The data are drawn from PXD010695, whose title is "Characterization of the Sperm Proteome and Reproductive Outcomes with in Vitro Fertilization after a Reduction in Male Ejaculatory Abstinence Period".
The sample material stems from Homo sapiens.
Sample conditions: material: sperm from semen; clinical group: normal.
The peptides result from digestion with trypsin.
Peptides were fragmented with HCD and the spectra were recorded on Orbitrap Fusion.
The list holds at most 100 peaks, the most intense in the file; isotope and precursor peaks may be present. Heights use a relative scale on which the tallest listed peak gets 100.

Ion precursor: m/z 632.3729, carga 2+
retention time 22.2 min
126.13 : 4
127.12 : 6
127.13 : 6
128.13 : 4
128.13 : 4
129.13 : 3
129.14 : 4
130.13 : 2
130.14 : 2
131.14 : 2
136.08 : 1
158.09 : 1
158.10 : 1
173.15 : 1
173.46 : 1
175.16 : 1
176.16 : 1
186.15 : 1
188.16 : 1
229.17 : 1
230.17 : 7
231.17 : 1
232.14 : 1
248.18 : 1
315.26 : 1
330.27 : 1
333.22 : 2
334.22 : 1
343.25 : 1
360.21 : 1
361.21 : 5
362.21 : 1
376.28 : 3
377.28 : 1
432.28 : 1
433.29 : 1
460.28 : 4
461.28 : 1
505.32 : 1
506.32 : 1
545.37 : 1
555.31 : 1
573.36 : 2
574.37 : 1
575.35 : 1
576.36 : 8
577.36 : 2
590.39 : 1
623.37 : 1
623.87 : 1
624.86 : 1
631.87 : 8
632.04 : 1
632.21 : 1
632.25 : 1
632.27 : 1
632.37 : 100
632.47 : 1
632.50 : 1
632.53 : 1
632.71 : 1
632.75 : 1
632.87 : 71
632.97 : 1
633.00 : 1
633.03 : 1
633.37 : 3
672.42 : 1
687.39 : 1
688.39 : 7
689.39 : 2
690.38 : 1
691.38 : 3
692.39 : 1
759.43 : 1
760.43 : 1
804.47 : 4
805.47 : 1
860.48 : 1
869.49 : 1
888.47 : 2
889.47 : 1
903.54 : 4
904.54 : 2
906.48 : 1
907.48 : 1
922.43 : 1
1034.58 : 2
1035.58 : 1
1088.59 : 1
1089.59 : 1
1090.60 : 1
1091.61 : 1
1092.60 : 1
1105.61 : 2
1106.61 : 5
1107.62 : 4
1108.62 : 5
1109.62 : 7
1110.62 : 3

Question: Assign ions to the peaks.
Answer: 376.28 y1 +K[TMT6plex]; 505.32 y2 +E; 576.36 y3 +A; 691.38 y4 +D; 804.47 y5 +L; 903.54 y6 +V; 361.21 b1 +[TMT6plex]-M; 460.28 b2 +V; 573.36 b3 +L; 688.39 b4 +D; 759.43 b5 +A; 888.47 b6 +E; 333.22 a1; 432.28 a2; 545.37 a3; 860.48 a6; 623.37 p-H2O++; 632.37 p++; 230.17 intact tag; 126.13 reporter ion; 127.12 reporter ion; 127.13 reporter ion; 128.13 reporter ion; 128.13 reporter ion; 129.13 reporter ion; 129.14 reporter ion; 130.13 reporter ion; 130.14 reporter ion; 131.14 reporter ion; 231.17 intact tag isotope; 334.22 a1 isotope; 362.21 b1 isotope; 377.28 y1 isotope; 433.29 a2 isotope; 461.28 b2 isotope; 506.32 y2 isotope; 574.37 b3 isotope; 577.36 y3 isotope; 623.87 p-H2O++ isotope; 689.39 b4 isotope; 692.39 y4 isotope; 760.43 b5 isotope; 805.47 y5 isotope; 889.47 b6 isotope; 904.54 y6 isotope

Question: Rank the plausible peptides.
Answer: [TMT6plex]-MVLDAEK[TMT6plex]
Chance of being right: 99%

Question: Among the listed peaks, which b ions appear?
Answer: b1, b2, b3, b4, b5 and b6.

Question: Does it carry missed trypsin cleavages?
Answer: Missed cleavages: none.

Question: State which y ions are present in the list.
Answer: y1, y2, y3, y4, y5 and y6.

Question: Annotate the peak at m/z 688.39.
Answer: Identity of m/z 688.39: b4 - the first 4 residues (MVLD), charge 1+.